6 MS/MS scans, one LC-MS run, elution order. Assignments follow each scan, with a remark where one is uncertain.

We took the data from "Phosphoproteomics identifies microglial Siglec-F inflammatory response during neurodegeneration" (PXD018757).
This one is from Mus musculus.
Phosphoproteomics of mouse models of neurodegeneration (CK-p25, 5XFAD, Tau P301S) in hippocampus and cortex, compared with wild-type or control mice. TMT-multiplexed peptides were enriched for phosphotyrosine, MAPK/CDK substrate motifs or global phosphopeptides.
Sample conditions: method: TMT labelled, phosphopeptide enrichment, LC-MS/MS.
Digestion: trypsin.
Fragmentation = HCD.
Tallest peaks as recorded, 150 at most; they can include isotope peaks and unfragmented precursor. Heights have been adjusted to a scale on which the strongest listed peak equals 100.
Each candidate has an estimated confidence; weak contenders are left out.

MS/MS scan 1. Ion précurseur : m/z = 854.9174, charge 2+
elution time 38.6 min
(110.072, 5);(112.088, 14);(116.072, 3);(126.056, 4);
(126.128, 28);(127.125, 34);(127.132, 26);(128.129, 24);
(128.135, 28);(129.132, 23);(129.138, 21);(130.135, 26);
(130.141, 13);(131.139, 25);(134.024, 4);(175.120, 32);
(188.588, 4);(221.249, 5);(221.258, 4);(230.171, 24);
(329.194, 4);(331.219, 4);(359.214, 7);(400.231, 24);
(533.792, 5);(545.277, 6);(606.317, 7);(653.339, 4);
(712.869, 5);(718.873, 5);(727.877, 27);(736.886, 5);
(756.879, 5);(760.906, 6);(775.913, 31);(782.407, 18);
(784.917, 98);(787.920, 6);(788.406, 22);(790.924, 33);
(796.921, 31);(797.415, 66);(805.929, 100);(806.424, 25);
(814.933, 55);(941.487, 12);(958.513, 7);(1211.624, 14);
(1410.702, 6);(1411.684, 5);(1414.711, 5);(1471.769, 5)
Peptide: [TMT6plex]-EGEGSLRPSS[Phospho]PQR
Conf.: 85%
Modifications: a TMT 6/10/11-plex tag on the N-terminus and phosphorylation on S10 | Molecular formula: C64[13C]4H115N21[15N]O27P | From protein: Probable ATP-dependent RNA helicase DDX59 (Ddx59, Q9DBN9) | Residues the ladder does not order: G2-E3, G4-R7, P8-S10, P11-Q12
Peak annotations: 112.088 [imm R-NH3]; 126.128 [reporter ion]; 127.125 [reporter ion]; 127.132 [reporter ion]; 128.129 [reporter ion]; 128.135 [reporter ion]; 129.132 [reporter ion]; 129.138 [reporter ion]; 130.135 [reporter ion]; 130.141 [reporter ion]; 131.139 [reporter ion]; 175.120 [y(1)]; 230.171 [intact tag]; 331.219 [a(1)]; 359.214 [b(1)]; 400.231 [y(3)]; 533.792 [y(10)-H3PO4 2+]; 545.277 [b(3)]; 606.317 [b(10)-H3PO4 2+]; 653.339 [y(6)-H3PO4]; 718.873 [b(12)-H3PO4 2+]; 805.929 [prec-H3PO4 2+]; 806.424 [prec-H3PO4 2+ isotope]; 941.487 [b(7)-NH3]; 958.513 [b(7)]; 1211.624 [b(10)-H3PO4]

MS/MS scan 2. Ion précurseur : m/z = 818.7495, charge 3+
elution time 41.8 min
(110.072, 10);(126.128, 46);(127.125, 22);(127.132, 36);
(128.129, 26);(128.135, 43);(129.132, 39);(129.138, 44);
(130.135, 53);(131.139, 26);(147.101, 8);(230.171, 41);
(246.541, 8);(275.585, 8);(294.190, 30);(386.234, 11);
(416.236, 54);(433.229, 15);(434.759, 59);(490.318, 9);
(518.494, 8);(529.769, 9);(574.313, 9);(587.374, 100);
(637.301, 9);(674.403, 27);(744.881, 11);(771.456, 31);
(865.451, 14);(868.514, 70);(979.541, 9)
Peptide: [TMT6plex]-ADHRSS[Phospho]PNVANQPPSPGGK[TMT6plex]
Conf.: 80%
Alternatives: [TMT6plex]-ADHRS[Phospho]SPNVANQPPSPGGK[TMT6plex] (10%)
The doubt is over which residue is modified.
From protein: Afadin (Afdn, Q9QZQ1)
Peak annotations, taking the likeliest candidate: 110.072 [imm H]; 126.128 [reporter ion]; 127.125 [reporter ion]; 127.132 [reporter ion]; 128.129 [reporter ion]; 128.135 [reporter ion]; 129.132 [reporter ion]; 129.138 [reporter ion]; 130.135 [reporter ion]; 131.139 [reporter ion]; 230.171 [intact tag]; 294.190 [y(4) 2+]; 386.234 [y(6) 2+]; 416.236 [b(2)]; 433.229 [b(6)-H3PO4 2+]; 434.759 [y(7) 2+]; 490.318 [y(3)]; 587.374 [y(4)]; 637.301 [b(9) 2+]; 674.403 [y(5)]; 744.881 [b(12)-H3PO4 2+]; 771.456 [y(6)]; 865.451 [b(6)-H3PO4]; 868.514 [y(7)]; 979.541 [y(8)-NH3]

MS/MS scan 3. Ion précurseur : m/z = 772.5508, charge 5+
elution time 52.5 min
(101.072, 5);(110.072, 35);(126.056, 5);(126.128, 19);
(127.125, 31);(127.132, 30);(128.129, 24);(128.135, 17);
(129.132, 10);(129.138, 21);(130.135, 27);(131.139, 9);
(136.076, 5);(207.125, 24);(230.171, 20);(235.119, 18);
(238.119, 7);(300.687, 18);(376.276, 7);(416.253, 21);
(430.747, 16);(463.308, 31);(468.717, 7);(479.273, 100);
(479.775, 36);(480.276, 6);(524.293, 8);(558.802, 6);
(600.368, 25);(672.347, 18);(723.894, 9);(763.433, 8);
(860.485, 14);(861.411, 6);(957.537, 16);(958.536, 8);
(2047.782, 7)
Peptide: [TMT6plex]-EK[TMT6plex]DTDS[Phospho]TGSPDRDGM[Oxidation]QPS[Phospho]PHEPPYHSK[TMT6plex]
Conf.: 25%
Alternatives: [TMT6plex]-EK[TMT6plex]DTDSTGS[Phospho]PDRDGM[Oxidation]QPS[Phospho]PHEPPYHSK[TMT6plex] (20%); [TMT6plex]-EK[TMT6plex]DTDS[Phospho]TGS[Phospho]PDRDGM[Oxidation]QPSPHEPPYHSK[TMT6plex] (20%); [TMT6plex]-EK[TMT6plex]DTDS[Phospho]T[Phospho]GSPDRDGM[Oxidation]QPSPHEPPYHSK[TMT6plex] (5%)
The doubt is over which residue is modified.
Peak annotations, taking the likeliest candidate: 101.072 [imm Q]; 110.072 [imm H]; 126.128 [reporter ion]; 127.125 [reporter ion]; 127.132 [reporter ion]; 128.129 [reporter ion]; 128.135 [reporter ion]; 129.132 [reporter ion]; 129.138 [reporter ion]; 130.135 [reporter ion]; 131.139 [reporter ion]; 136.076 [imm Y]; 207.125 [internal PH-CO]; 230.171 [intact tag]; 235.119 [internal PH]; 300.687 [y(3) 2+]; 376.276 [y(1)]; 416.253 [b(3) 2+]; 430.747 [y(5) 2+]; 463.308 [y(2)]; 479.273 [y(6) 2+]; 479.775 [y(6) 2+ isotope]; 480.276 [y(6) 2+ 2nd isotope]; 524.293 [b(5) 2+]; 558.802 [b(6)-H3PO4 2+]; 600.368 [y(3)]; 763.433 [y(4)]; 860.485 [y(5)]; 957.537 [y(6)]; 958.536 [y(6) isotope]

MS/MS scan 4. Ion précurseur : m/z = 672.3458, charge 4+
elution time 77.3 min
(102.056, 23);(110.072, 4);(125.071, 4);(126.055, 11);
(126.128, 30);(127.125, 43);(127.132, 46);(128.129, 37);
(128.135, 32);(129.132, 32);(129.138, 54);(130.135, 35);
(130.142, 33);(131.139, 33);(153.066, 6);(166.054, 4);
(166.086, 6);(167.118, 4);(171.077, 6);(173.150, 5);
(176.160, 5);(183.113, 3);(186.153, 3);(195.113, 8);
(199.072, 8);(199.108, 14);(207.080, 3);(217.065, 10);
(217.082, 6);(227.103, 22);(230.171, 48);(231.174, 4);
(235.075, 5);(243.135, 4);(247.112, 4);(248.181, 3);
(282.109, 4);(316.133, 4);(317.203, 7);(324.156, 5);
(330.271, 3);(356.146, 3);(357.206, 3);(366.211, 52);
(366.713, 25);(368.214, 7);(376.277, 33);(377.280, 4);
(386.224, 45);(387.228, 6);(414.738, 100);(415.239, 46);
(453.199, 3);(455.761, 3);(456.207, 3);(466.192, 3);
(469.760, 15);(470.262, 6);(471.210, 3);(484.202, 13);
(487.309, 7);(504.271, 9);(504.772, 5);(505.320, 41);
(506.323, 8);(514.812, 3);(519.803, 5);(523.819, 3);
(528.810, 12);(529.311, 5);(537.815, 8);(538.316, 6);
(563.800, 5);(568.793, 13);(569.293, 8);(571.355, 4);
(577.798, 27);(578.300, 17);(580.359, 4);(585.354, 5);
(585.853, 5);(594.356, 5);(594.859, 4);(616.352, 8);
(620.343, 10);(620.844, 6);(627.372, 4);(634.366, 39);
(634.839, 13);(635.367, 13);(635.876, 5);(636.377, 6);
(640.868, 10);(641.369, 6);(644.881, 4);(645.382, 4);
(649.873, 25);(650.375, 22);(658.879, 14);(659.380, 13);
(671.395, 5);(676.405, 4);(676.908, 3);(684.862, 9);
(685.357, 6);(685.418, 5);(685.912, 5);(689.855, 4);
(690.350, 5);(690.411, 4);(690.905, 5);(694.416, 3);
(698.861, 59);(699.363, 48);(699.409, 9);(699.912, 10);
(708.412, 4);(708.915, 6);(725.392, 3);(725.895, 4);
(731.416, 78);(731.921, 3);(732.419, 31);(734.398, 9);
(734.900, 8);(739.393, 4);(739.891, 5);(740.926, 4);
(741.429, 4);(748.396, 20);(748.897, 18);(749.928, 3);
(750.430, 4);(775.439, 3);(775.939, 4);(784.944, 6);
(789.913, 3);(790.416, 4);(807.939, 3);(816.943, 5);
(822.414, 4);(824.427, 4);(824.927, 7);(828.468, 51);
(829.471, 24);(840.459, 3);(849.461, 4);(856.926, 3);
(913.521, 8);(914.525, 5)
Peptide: [TMT6plex]-SS[Phospho]PK[TMT6plex]SEIEVM[Oxidation]SEPPEEK[TMT6plex]
Conf.: 95%
Modifications: a TMT 6/10/11-plex tag on the N-terminus, phosphorylation on S2, a TMT 6/10/11-plex tag on K4, oxidation on M10 and a TMT 6/10/11-plex tag on K17 | Molecular formula: C104[13C]12H192N22[15N]3O42PS | From protein: SLIT-ROBO Rho GTPase-activating protein 2 (Srgap2, Q91Z67) | Residues the ladder does not order: P3-K4, S5-E6, I7-E8, M10-E12
Peak annotations: 102.056 [imm E]; 126.128 [reporter ion]; 127.125 [reporter ion]; 127.132 [reporter ion]; 128.129 [reporter ion]; 128.135 [reporter ion]; 129.132 [reporter ion]; 129.138 [reporter ion]; 130.135 [reporter ion]; 130.142 [reporter ion]; 131.139 [reporter ion]; 167.118 [internal PP-CO]; 195.113 [internal PP]; 199.072 [internal SE-H2O]; 199.108 [internal EP-CO]; 207.080 [internal M[Oxidation]S-CO]; 217.065 [internal M[Oxidation]S-H2O]; 217.082 [internal SE]; 227.103 [internal EP]; 230.171 [intact tag]; 231.174 [intact tag isotope]; 235.075 [internal M[Oxidation]S]; 243.135 [internal EI]; 247.112 [internal VM[Oxidation]]; 317.203 [b(1)]; 324.156 [internal EPP]; 356.146 [internal PEE]; 357.206 [y(4)-H2O 2+]; 366.211 [y(4) 2+]; 366.713 [y(4) 2+ isotope]; 376.277 [y(1)]; 377.280 [y(1) isotope]; 386.224 [b(2)-H3PO4]; 387.228 [b(2)-H3PO4 isotope]; 414.738 [y(5) 2+]; 415.239 [y(5) 2+ isotope]; 453.199 [internal EPPE]; 456.207 [a(2)]; 466.192 [b(2)-H2O]; 469.760 [b(4) 2+]; 470.262 [b(4) 2+ isotope]; 484.202 [b(2)]; 487.309 [y(2)-H2O]; 504.271 [b(5)-H2O 2+]; 504.772 [b(5)-H2O 2+ isotope]; 505.320 [y(2)]; 506.323 [y(2) isotope]; 528.810 [b(6)-H3PO4 2+]; 529.311 [b(6)-H3PO4 2+ isotope]; 568.793 [b(6)-H2O 2+]; 569.293 [b(6)-H2O 2+ isotope]; 577.798 [b(6) 2+]; 578.300 [b(6) 2+ isotope]; 585.354 [b(7)-H3PO4 2+]; 585.853 [b(7)-H3PO4 2+ isotope]; 616.352 [y(3)-H2O]; 634.366 [y(3)]; 635.367 [y(3) isotope]; 649.873 [b(8)-H3PO4 2+]; 650.375 [b(8)-H3PO4 2+ isotope]; 671.395 [internal PK[TMT6plex]SE]; 689.855 [b(8)-H2O 2+]; 690.350 [b(8)-NH3 2+]; 698.861 [b(8) 2+]; 699.363 [b(8) 2+ isotope]; 699.409 [b(9)-H3PO4 2+]; 699.912 [b(9)-H3PO4 2+ isotope]; 731.416 [y(4)]; 732.419 [y(4) isotope]; 739.393 [b(9)-H2O 2+]; 739.891 [b(9)-H2O 2+ isotope]; 748.396 [b(9) 2+]; 748.897 [b(9) 2+ isotope]; 822.414 [y(12)-H2O 2+]; 828.468 [y(5)]; 829.471 [y(5) isotope]; 913.521 [internal PK[TMT6plex]SEIE]; 914.525 [internal PK[TMT6plex]SEIE isotope]

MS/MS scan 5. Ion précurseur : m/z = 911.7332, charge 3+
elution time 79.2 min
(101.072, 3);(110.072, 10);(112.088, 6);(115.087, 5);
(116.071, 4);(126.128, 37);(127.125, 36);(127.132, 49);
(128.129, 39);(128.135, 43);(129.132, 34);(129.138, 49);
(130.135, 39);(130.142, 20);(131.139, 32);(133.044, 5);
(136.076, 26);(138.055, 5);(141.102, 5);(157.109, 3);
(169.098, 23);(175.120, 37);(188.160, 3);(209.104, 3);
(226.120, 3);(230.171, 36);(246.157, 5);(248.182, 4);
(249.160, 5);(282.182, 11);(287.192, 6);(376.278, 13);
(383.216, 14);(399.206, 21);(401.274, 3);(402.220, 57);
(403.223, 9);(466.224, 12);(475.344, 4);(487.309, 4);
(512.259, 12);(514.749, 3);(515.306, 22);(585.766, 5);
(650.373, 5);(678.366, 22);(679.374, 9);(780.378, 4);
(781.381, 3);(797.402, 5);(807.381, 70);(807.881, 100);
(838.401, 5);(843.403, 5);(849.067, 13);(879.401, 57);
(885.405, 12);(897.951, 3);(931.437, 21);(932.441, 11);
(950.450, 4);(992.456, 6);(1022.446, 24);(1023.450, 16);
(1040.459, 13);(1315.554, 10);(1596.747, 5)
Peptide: [TMT6plex]-GDIYC[Carbamidomethyl]S[Phospho]DPALYC[Carbamidomethyl]PDEREHAR
Conf.: 99%
Modifications: a TMT 6/10/11-plex tag on the N-terminus, carbamidomethylation on C5, phosphorylation on S6 and carbamidomethylation on C12 | Molecular formula: C109[13C]4H171N31[15N]O41PS2 | From protein: Brain-enriched guanylate kinase-associated protein (Begain, Q68EF6) | Residues the ladder does not order: S6-D7, P8-D14, E15-R16
Peak annotations: 110.072 [imm H]; 112.088 [imm R-NH3]; 126.128 [reporter ion]; 127.125 [reporter ion]; 127.132 [reporter ion]; 128.129 [reporter ion]; 128.135 [reporter ion]; 129.132 [reporter ion]; 129.138 [reporter ion]; 130.135 [reporter ion]; 130.142 [reporter ion]; 131.139 [reporter ion]; 133.044 [imm C(cam)]; 136.076 [imm Y]; 141.102 [internal PA-CO]; 157.109 [y(1)-H2O]; 169.098 [internal PA]; 175.120 [y(1)]; 209.104 [internal HA]; 230.171 [intact tag]; 246.157 [y(2)]; 282.182 [internal PAL]; 287.192 [b(1)]; 383.216 [y(3)]; 399.206 [y(6) 2+]; 402.220 [b(2)]; 403.223 [b(2) isotope]; 487.309 [a(3)]; 512.259 [y(4)]; 515.306 [b(3)]; 650.373 [a(4)]; 678.366 [b(4)]; 679.374 [b(4) isotope]; 780.378 [y(6)-NH3]; 781.381 [y(6)-NH3 isotope]; 797.402 [y(6)]; 807.381 [y(13) 2+]; 807.881 [y(13) 2+ isotope]; 838.401 [b(5)]; 992.456 [y(8)-NH3]; 1022.446 [b(7)-H3PO4]; 1023.450 [b(7)-H3PO4 isotope]; 1315.554 [y(10)-NH3]

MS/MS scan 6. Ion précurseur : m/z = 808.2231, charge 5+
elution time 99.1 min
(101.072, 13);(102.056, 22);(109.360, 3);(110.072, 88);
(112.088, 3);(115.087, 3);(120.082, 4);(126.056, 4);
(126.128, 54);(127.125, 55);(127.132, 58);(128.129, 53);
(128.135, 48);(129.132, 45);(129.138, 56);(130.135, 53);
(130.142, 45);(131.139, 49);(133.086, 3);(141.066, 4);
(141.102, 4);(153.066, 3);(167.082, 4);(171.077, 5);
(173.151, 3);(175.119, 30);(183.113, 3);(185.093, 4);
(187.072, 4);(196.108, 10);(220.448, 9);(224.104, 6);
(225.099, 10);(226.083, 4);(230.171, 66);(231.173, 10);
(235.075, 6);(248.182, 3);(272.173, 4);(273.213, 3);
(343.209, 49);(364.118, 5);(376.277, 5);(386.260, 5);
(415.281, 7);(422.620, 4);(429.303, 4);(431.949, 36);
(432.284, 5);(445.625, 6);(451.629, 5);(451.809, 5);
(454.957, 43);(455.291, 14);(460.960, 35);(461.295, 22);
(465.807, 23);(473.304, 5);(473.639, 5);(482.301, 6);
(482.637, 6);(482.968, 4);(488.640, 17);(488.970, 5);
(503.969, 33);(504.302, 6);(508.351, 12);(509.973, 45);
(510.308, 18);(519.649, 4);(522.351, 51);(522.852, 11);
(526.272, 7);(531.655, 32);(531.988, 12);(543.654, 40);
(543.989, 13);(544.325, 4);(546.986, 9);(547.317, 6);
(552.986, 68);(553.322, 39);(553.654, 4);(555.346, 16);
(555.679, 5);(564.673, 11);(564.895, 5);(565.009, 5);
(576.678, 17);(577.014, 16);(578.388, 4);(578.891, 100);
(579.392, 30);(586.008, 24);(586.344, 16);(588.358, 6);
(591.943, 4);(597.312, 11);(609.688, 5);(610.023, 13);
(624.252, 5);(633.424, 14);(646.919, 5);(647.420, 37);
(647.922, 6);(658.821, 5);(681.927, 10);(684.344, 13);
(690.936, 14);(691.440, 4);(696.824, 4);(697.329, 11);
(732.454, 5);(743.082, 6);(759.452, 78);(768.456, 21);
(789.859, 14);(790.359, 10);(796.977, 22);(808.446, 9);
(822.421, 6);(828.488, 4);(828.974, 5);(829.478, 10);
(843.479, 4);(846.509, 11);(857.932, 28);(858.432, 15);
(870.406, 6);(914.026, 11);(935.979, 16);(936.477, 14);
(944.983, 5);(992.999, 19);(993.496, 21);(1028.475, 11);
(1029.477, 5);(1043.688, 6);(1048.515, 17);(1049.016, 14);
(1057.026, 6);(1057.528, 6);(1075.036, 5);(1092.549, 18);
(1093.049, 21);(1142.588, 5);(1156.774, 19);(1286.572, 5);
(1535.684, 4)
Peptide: [TMT6plex]-K[TMT6plex]LETLLHSM[Oxidation]EVAQNGVAK[TMT6plex]EEGTGESAGGS[Phospho]PAR
Conf.: 99%
Modifications: a TMT 6/10/11-plex tag on the N-terminus, a TMT 6/10/11-plex tag on K1, oxidation on M9, a TMT 6/10/11-plex tag on K18 and phosphorylation on S29 | Molecular formula: C159[13C]12H286N44[15N]3O60PS | From protein: Syntaphilin (Snph, Q80U23) | Residues the ladder does not order: K1-E3, Q13-A26, G27-S29, P30-A31
Peak annotations: 101.072 [imm Q]; 102.056 [imm E]; 110.072 [imm H]; 112.088 [imm R-NH3]; 126.128 [reporter ion]; 127.125 [reporter ion]; 127.132 [reporter ion]; 128.129 [reporter ion]; 128.135 [reporter ion]; 129.132 [reporter ion]; 129.138 [reporter ion]; 130.135 [reporter ion]; 130.142 [reporter ion]; 131.139 [reporter ion]; 175.119 [y(1)]; 187.072 [internal EG]; 225.099 [internal HS]; 230.171 [intact tag]; 231.173 [intact tag isotope]; 235.075 [internal SM[Oxidation]]; 343.209 [y(3)]; 364.118 [internal SM[Oxidation]E]; 415.281 [b(3) 2+]; 429.303 [internal AK[TMT6plex]]; 431.949 [b(7) 3+]; 432.284 [b(7) 3+ isotope]; 460.960 [b(8) 3+]; 461.295 [b(8) 3+ isotope]; 465.807 [b(4) 2+]; 509.973 [b(9) 3+]; 510.308 [b(9) 3+ isotope]; 522.351 [b(5) 2+]; 522.852 [b(5) 2+ isotope]; 526.272 [y(6)-H3PO4]; 552.986 [b(10) 3+]; 553.322 [b(10) 3+ isotope]; 553.654 [b(10) 3+ 2nd isotope]; 578.891 [b(6) 2+]; 579.392 [b(6) 2+ isotope]; 586.008 [b(11) 3+]; 586.344 [b(11) 3+ isotope]; 597.312 [y(7)-H3PO4]; 609.688 [b(12) 3+]; 624.252 [y(6)]; 647.420 [b(7) 2+]; 647.922 [b(7) 2+ isotope]; 681.927 [b(8)-H2O 2+]; 684.344 [y(8)-H3PO4]; 690.936 [b(8) 2+]; 691.440 [b(8) 2+ isotope]; 822.421 [y(15)-H3PO4 2+]; 828.974 [b(10) 2+]; 857.932 [y(16)-H3PO4 2+]; 858.432 [y(16)-H3PO4 2+ isotope]; 870.406 [y(10)-H3PO4]; 914.026 [b(12) 2+]; 935.979 [y(18)-H3PO4 2+]; 936.477 [y(18)-H3PO4 2+ isotope]; 992.999 [y(19)-H3PO4 2+]; 993.496 [y(19)-H3PO4 2+ isotope]; 1028.475 [y(12)-H3PO4]; 1029.477 [y(12)-H3PO4 isotope]; 1043.688 [b(5)]; 1057.026 [y(20)-H3PO4 2+]; 1057.528 [y(20)-H3PO4 2+ isotope]; 1092.549 [y(21)-H3PO4 2+]; 1093.049 [y(21)-H3PO4 2+ isotope]; 1156.774 [b(6)]; 1286.572 [y(14)-H3PO4]